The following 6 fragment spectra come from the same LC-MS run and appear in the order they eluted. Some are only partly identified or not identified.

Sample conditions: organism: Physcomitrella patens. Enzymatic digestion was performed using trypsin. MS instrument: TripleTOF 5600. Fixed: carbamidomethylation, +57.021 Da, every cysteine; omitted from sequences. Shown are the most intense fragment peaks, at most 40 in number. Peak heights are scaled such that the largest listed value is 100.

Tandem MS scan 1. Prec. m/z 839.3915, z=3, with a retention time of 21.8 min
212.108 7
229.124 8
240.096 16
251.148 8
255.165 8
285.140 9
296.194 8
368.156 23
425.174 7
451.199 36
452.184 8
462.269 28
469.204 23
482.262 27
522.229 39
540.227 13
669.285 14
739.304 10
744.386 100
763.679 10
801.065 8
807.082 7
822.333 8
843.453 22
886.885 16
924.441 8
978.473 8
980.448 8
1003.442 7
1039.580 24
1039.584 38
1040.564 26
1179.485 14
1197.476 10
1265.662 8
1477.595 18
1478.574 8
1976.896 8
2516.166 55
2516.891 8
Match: (-17.03)-QQQTAEEGKTS(+79.97)PEPVVPSIENGK [80%] or (-17.03)-QQQTAEEGKT(+79.97)SPEPVVPSIENGK [10%]
The fragments leave the site open.
What each peak is for the leading candidate: 744.386 y7; 843.453 y8; 1039.580 y10; 1265.662 y12; 924.441 y17(2+); 1976.896 y18; 240.096 b2; 368.156 b3; 469.204 b4; 669.285 b6; 1477.595 b13; 739.304 b13(2+); 886.885 b16(2+); 980.448 y18-NH3(2+); 451.199 b4-H2O; 452.184 b4-NH3; 522.229 b5-H2O; 296.194 internal-PVV

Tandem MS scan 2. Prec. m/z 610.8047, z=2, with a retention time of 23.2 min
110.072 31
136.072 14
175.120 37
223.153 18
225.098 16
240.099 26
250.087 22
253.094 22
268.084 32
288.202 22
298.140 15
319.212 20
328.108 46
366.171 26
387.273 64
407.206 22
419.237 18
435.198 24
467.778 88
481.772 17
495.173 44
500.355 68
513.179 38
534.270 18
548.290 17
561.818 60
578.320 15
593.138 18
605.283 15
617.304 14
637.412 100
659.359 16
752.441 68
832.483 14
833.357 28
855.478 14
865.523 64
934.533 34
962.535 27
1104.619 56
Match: TSS(+79.97)LDHIVLR [85%] or T(+79.97)SSLDHIVLR [5%]
The fragments leave the site open.
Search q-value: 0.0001
What each peak is for the leading candidate: 175.120 y1; 288.202 y2; 387.273 y3; 500.355 y4; 637.412 y5; 319.212 y5(2+); 752.441 y6; 865.523 y7; 934.533 y8-H3PO4; 467.778 y8-H3PO4(2+); 561.818 precursor-H3PO4(2+); 225.098 internal-DH-CO; 253.094 internal-DH; 110.072 immonium H

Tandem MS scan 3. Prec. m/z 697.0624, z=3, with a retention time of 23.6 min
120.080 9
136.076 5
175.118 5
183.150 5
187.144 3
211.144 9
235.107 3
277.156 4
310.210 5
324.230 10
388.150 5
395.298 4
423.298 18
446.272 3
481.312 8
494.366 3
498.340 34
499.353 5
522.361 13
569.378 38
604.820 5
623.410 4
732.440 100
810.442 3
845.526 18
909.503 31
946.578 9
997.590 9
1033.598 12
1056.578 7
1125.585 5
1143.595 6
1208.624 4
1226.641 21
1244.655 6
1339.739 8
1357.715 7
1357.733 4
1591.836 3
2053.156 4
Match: VPIIVTGNDFSTLYAPLIR [98%]
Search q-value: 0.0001
What each peak is: 175.118 y1; 498.340 y4; 569.378 y5; 732.440 y6; 845.526 y7; 946.578 y8; 1033.598 y9; 310.210 b3; 423.298 b4; 522.361 b5; 623.410 b6; 909.503 b9; 1056.578 b10; 1143.595 b11; 1244.655 b12; 1357.733 b13; 1591.836 b15; 481.312 y4-NH3; 1125.585 b11-H2O; 1226.641 b12-H2O; 1339.739 b13-H2O; 395.298 a4; 494.366 a5; 183.150 internal-PI-CO; 211.144 internal-PI; 235.107 internal-FS; 277.156 internal-LY; 324.230 internal-PII; 120.080 immonium F; 136.076 immonium Y

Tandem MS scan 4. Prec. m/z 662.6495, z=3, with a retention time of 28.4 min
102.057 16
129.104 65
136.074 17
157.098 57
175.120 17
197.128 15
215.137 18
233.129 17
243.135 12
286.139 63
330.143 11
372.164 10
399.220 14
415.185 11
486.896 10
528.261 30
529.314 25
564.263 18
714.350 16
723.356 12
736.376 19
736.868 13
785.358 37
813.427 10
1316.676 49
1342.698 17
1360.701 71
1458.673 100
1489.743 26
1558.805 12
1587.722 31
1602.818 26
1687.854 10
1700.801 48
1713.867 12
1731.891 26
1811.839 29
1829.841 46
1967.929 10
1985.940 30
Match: GVEIEPYSSLNTS(+79.97)PTRR [70%] or GVEIEPYSSLNT(+79.97)SPTRR [10%]
The fragments leave the site open.
What each peak is for the leading candidate: 175.120 y1; 529.314 y4; 1458.673 y12; 1587.722 y13; 1700.801 y14; 1829.841 y15; 157.098 b2; 286.139 b3; 399.220 b4; 528.261 b5; 1811.839 b16; 813.427 y7-H3PO4; 1360.701 y12-H3PO4; 1489.743 y13-H3PO4; 785.358 y13-H2O(2+); 1602.818 y14-H3PO4; 1731.891 y15-H3PO4; 1713.867 b16-H3PO4; 129.104 a2; 1985.940 precursor; 215.137 internal-EI-CO; 243.135 internal-EI; 102.057 immonium E; 136.074 immonium Y

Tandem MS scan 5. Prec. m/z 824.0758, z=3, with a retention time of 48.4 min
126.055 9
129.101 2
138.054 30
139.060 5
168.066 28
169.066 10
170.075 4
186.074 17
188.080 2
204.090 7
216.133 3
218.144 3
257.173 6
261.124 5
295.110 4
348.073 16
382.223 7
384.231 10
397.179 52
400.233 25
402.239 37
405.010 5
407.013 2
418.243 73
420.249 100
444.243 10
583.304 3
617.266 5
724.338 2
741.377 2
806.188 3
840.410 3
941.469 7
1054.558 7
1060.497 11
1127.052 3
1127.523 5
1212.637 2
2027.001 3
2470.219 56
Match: SKLDPAEFGDPTSAITEQHIDAK [90%]
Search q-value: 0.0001
What each peak is: 840.410 y7; 941.469 y8; 1054.558 y9; 1212.637 y11; 2027.001 y19; 216.133 b2; 444.243 b4; 741.377 b7; 1060.497 b10; 1127.052 b21(2+); 129.101 y1-H2O; 724.338 b7-NH3; 2470.219 precursor

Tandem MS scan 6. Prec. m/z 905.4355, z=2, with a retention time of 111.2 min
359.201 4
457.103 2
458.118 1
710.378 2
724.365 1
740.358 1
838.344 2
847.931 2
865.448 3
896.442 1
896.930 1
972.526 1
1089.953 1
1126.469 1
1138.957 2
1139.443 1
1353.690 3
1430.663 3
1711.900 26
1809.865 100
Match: VAFQEAAVRPSQS(+79.97)PSR [50%] or VAFQEAAVRPS(+79.97)QSPSR [10%]
The fragments leave the site open.
What each peak is for the leading candidate: 359.201 y3; 838.344 y7; 972.526 b9; 740.358 y7-H3PO4; 1353.690 b13-H3PO4; 896.442 precursor-H2O(2+); 896.930 precursor-NH3(2+); 1809.865 precursor